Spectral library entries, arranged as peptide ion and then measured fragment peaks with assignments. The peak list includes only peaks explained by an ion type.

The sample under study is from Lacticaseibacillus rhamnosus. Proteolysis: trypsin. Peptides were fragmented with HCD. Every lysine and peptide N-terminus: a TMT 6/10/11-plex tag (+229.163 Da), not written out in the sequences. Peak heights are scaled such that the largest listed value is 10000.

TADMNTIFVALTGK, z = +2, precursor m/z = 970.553
230.170;7439 cleaved tag|303.224;1098 a1|331.218;3066 b1|374.261;801 a2|376.276;3137 y1|402.255;1457 b2|
433.298;4632 y2|517.283;10000 b3|534.345;5268 y3|647.428;3775 y4|648.322;1407 b4|718.468;5629 y5|
762.369;3301 b5|817.533;3073 y6|835.420;748 a6|845.409;710 b6-H2O|863.412;4022 b6|958.488;1487 b7-H2O|
961.551;2650 p-H2O^2+|962.041;5460 p-NH3^2+|964.604;5203 y7|976.498;5560 b7|1077.689;1058 y8|1123.564;4387 b8|
1178.742;1155 y9|1179.738;1190 y9 13C|1222.636;3900 b9|1292.777;1376 y10|1293.666;2205 b10|1406.753;1329 b11|
1423.816;2487 y11
Certainty: 0.99

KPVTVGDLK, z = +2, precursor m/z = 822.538
230.170;6430 cleaved tag|376.275;2367 y1|489.360;6696 y2|559.435;1459 a1|578.360;1189 b7^2+|587.428;10000 b1|
661.409;821 y4|783.548;685 b3|813.532;1462 p-H2O^2+|861.527;1510 y6|1057.643;7227 y8|1155.715;5027 b7
Certainty: 0.95

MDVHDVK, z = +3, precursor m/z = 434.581
110.071;10000 H immonium|230.170;4360 cleaved tag|355.214;4723 y4-H2O^2+|364.218;2982 y4^2+|376.276;3520 y1|414.200;2355 b5^2+|
475.344;3850 y2|476.238;7380 b2|572.364;3112 y3-H2O|575.307;4840 b3|590.372;5017 y3
Certainty: 0.99